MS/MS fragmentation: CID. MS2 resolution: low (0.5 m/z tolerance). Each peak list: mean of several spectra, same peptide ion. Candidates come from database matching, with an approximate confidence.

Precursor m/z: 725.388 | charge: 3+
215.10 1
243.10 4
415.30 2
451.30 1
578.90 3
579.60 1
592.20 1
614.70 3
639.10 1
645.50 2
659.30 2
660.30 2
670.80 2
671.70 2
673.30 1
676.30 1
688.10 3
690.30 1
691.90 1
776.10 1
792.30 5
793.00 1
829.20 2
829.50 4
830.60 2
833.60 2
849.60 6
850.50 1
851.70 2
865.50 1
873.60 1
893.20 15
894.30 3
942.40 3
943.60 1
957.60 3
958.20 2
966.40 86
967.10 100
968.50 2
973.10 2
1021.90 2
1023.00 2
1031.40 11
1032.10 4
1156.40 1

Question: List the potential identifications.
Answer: IEFSDLELATILGIHAFER (confidence 99%)

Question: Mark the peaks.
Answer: 243.10 b2; 578.90 y10++; 614.70 y11++; 670.80 y12++; 792.30 y14++; 829.50 y7; 830.60 y7 M+1; 849.60 y15++; 893.20 y16++; 942.40 y8; 943.60 y8 M+1; 957.60 y17-H2O++; 966.40 y17++; 1031.40 y18++

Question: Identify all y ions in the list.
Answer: y7, y8, y10, y11, y12, y14, y15, y16, y17 and y18.

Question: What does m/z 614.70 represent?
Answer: At m/z 614.70: y11++, corresponding to the last 11 residues (ATILGIHAFER), charge 2+.

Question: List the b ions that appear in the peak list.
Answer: b2.

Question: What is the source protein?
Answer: Folic acid synthesis protein fol1 (fol1, Q4LB35), residues 179 to 197.